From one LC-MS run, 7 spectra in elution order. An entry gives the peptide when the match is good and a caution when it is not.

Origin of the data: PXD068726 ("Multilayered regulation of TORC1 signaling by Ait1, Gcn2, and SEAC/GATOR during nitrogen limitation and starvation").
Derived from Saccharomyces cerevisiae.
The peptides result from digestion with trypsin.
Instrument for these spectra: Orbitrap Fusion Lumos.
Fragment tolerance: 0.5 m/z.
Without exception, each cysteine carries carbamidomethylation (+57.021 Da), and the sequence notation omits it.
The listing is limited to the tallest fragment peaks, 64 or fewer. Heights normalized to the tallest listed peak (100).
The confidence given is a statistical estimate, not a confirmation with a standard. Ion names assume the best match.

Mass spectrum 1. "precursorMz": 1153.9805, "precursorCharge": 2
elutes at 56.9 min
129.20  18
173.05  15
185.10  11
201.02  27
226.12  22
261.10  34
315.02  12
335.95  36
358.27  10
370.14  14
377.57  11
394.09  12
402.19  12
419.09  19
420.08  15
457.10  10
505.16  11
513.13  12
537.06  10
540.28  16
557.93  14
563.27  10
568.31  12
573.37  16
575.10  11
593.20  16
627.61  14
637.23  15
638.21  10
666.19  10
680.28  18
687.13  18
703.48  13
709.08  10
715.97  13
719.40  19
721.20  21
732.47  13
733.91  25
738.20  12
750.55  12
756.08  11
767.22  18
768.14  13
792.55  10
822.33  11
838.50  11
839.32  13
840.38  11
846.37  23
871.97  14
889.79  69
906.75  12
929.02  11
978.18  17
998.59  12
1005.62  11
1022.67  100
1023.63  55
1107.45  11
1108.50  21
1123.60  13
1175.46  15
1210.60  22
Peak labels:
y2: 261.10
y4: 419.09
y6: 593.20
y7: 680.28
y8: 767.22
y9: 838.50
y11: 1022.67
y12: 1123.60
y13: 1210.60
b2: 201.02
y3-NH3: 315.02
y4-NH3: 402.19
a2: 173.05
a7: 738.20
y11 13C: 1023.63
Candidate: AEET(ph)PASSNESTPSASSSSSANK as its M+1 isotope - medium, 65%; AEETPAS(ph)SNESTPSASSSSSANK as its M+1 isotope - very low, 15%; AEETPASS(ph)NESTPSASSSSSANK as its M+1 isotope - very low, 10%
Neutral mass: 2305.946 Da (M+1 peak)

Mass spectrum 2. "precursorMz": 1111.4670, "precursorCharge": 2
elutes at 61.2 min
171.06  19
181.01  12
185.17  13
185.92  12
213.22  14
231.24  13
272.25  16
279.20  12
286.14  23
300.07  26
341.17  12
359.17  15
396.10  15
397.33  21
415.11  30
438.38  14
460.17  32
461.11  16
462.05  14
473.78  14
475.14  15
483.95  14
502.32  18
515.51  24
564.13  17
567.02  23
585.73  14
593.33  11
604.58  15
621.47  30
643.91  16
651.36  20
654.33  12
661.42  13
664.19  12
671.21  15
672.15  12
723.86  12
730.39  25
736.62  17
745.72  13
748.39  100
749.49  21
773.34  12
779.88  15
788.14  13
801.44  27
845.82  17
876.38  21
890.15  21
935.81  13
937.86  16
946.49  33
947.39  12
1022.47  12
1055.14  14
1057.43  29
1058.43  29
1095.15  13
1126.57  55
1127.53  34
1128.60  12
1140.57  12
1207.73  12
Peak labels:
y6: 651.36
y7: 748.39
y9: 946.49
y10: 1127.53
b2: 231.24
b6: 621.47
y7-H2O: 730.39
y11-H3PO4: 1126.57
b2-H2O: 213.22
b3-H2O: 300.07
b4-H2O: 415.11
b5-H2O: 502.32
a6: 593.33
y7 13C: 749.49
y9 13C: 947.39
y10 13C: 1128.60
Candidate: ETSDSTSTSTPT(ph)PTPSTNDSK as its M+1 isotope - medium, 65%; ETSDSTSTST(ph)PTPTPSTNDSK as its M+1 isotope - very low, 10%
Neutral mass: 2220.919 Da (M+1 peak)

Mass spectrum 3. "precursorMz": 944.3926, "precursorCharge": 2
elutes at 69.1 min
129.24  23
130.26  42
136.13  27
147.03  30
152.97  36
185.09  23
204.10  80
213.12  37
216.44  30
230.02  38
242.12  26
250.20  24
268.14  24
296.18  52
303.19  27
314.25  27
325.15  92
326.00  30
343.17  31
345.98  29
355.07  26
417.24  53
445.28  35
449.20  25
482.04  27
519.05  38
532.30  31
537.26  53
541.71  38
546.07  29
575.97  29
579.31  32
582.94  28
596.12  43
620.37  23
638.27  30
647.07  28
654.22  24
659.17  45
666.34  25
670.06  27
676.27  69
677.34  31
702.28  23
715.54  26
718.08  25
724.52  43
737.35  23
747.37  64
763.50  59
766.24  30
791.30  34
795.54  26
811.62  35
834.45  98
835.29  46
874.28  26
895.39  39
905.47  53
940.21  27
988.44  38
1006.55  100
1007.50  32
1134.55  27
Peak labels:
y1: 147.03
y2: 204.10
y3: 303.19
y4: 417.24
y5: 532.30
y7: 676.27
y8: 747.37
y9: 834.45
y10: 905.47
y11: 1006.55
y12: 1134.55
y15++: 724.52
y15-H2O++: 715.54
b3-H3PO4: 242.12
b4-H3PO4: 343.17
b7-NH3: 737.35
prec-H3PO4++: 895.39
y7 13C: 677.34
y9 13C: 835.29
y11 13C: 1007.50
Candidate: N(deam)GS(ph)TPDTQTASAGSDNVGK - fairly high, 90%
Bond coverage: 12 of 18 | Neutral mass: 1886.771 Da

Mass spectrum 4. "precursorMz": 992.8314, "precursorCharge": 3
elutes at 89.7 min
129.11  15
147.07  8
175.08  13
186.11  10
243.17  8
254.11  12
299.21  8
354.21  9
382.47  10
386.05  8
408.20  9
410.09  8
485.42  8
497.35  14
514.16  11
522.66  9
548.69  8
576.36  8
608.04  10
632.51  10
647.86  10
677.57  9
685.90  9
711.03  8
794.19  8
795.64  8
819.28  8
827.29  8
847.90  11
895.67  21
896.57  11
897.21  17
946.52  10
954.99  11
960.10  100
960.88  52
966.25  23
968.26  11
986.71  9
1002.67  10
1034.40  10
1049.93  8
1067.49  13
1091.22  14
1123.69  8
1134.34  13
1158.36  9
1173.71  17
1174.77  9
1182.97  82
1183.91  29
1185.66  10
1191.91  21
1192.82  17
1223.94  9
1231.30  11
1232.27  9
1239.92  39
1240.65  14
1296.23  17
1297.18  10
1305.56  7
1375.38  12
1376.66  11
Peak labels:
y1: 175.08
y9: 895.67
y11: 1173.71
b2: 186.11
y22-H3PO4++: 1134.34
y24-H3PO4++: 1239.92
y27-H3PO4++: 1375.38
b4-H2O: 382.47
b5-NH3: 497.35
b8-NH3: 795.64
b23-H3PO4++: 1158.36
y6-H2O or b13-H2O++: 632.51
y15++ or y16-H3PO4++: 847.90
y23-H3PO4++ or y22++: 1182.97
prec-H3PO4+++: 960.10
y11 13C: 1174.77
Candidate: KGTINPSNSSVVPVRVS(ph)YDASSSTSTVR as its M+1 isotope - medium, 75%; KGTINPSNSSVVPVRVSYDASSSTS(ph)TVR as its M+1 isotope - very low, 5%; KGTINPSNSSVVPVRVSYDASSS(ph)TSTVR as its M+1 isotope - very low, 5%
Neutral mass: 2975.472 Da (M+1 peak)

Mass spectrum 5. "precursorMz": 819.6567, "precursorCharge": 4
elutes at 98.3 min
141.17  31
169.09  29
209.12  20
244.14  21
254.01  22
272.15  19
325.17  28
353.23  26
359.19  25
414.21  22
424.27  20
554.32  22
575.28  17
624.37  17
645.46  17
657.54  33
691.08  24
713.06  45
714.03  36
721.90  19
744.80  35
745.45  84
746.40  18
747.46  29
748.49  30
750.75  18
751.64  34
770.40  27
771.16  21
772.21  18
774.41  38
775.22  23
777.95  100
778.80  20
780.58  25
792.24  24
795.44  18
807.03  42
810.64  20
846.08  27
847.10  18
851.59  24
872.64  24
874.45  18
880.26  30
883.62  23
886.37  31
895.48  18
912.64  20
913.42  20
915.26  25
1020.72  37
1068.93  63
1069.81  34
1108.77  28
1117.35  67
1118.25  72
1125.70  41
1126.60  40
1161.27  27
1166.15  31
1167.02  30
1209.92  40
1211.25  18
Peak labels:
y2: 272.15
y3: 359.19
y5: 575.28
y7: 747.46
y19++: 1118.25
b2: 169.09
y11-H3PO4: 1125.70
y13-H3PO4++: 691.08
y18-H3PO4++: 1020.72
y22-H3PO4++: 1209.92
b4-H2O: 325.17
a2: 141.17
y21+++ or b22+++: 810.64
b22-H3PO4++ or y21-H3PO4++: 1166.15
Candidate: APSSVSMVSPPPLHKNS(ph)RVPS(ph)LVATSESPR as its M+1 isotope - medium, 80%; APSSVSMVSPPPLHKNS(ph)RVPSLVAT(ph)SESPR as its M+1 isotope - very low, 10%
Neutral mass: 3274.598 Da (M+1 peak)

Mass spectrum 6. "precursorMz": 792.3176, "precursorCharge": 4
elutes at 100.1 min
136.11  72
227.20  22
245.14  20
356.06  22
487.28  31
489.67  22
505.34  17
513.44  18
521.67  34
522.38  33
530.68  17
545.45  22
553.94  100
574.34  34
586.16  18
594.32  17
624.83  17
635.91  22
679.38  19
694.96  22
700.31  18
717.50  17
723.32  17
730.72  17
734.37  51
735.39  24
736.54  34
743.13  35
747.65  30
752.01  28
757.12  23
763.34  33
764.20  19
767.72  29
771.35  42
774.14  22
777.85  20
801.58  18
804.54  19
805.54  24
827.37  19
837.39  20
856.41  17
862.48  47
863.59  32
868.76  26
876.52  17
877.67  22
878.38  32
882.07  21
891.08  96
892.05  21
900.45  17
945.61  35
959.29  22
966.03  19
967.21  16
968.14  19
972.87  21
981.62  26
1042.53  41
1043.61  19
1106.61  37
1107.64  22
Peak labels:
y4: 487.28
y5: 574.34
y6: 734.37
y7: 862.48
y8++: 505.34
y9: 1106.61
y9++: 553.94
y20+++: 747.65
b14-H3PO4++: 730.72
b18-H3PO4++: 981.62
prec-H3PO4++++: 767.72
Y immonium: 136.11
y6 13C: 735.39
y7 13C: 863.59
y9 13C: 1107.64
Candidate: S(ph)DEEHTFETADAGSS(ph)ATYPM(ox)QCSALRK as its M+1 isotope - very low, 15%; S(ph)DEEHTFETADAGSSAT(ph)YPM(ox)QCSALRK as its M+1 isotope - very low, 15%; S(ph)DEEHTFETADAGS(ph)SATYPM(ox)QCSALRK as its M+1 isotope - very low, 10%; SDEEHT(ph)FETADAGSS(ph)ATYPM(ox)QCSALRK as its M+1 isotope - very low, 10%
Neutral mass: 3165.241 Da (M+1 peak)

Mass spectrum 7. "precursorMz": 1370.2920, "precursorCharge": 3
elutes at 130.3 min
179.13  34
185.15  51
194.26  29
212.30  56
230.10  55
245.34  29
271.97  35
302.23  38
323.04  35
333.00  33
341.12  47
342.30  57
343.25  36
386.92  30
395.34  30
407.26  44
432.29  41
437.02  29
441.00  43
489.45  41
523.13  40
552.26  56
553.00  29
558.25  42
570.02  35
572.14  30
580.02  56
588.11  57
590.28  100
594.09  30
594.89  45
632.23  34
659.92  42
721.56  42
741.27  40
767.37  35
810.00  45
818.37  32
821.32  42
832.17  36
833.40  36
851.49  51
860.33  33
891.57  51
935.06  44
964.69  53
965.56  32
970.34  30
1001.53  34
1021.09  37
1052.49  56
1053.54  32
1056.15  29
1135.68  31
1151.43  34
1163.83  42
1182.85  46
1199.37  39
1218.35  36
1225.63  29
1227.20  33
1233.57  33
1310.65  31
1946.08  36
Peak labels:
y4: 489.45
y4++: 245.34
y5: 590.28
y9: 1052.49
y11: 1310.65
y16++: 891.57
b3: 341.12
b21++: 1163.83
b22++: 1199.37
b5-H2O: 552.26
b5-NH3: 553.00
a2: 185.15
y9 13C: 1053.54
Candidate: IVQTQEGNEPS(ph)NTSEAADDLFANDGNEESDFLTTIKK as its M+1 isotope - low, 40%; IVQTQEGNEPSNTS(ph)EAADDLFANDGNEESDFLTTIKK as its M+1 isotope - very low, 25%; IVQTQEGNEPSNT(ph)SEAADDLFANDGNEESDFLTTIKK as its M+1 isotope - very low, 15%; IVQT(ph)QEGNEPSNTSEAADDLFANDGNEESDFLTTIKK as its M+1 isotope - very low, 10%
Neutral mass: 4107.854 Da (M+1 peak)